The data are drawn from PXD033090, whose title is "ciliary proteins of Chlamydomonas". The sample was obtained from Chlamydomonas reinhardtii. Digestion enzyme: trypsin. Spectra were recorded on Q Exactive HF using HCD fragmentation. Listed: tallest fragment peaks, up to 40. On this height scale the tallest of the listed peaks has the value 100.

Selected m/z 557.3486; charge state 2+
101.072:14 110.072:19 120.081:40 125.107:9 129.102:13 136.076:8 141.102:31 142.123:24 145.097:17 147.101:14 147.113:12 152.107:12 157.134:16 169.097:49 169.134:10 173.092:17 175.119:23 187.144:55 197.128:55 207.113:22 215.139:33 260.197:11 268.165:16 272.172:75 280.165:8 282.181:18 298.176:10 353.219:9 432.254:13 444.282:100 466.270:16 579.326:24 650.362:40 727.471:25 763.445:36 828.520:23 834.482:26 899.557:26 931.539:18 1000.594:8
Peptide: LTATGLLPSLK, 99%
Elemental formula: C51H92N12O15; Mass error: +1.9 ppm; Cleavages seen: 6 of 10; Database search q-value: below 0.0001; Species: Chlamydomonas reinhardtii
Ions assigned: y1-H2O (129.102), y1 (147.113), a2 (187.144), b2-H2O (197.128), b2 (215.139), y2 (260.197), b3-H2O (268.165), internal LPS-H2O (280.165), internal LPS (298.176), y4 (444.282), y7 (727.471), y8 (828.520), y9 (899.557)
Probably mixed in: LAPALAFGLSR [z=2] - y1 (175.119), b3 (282.181), b4 (353.219), y4 (432.254), y5 (579.326), y6 (650.362), y7 (763.445), y8 (834.482), y9 (931.539)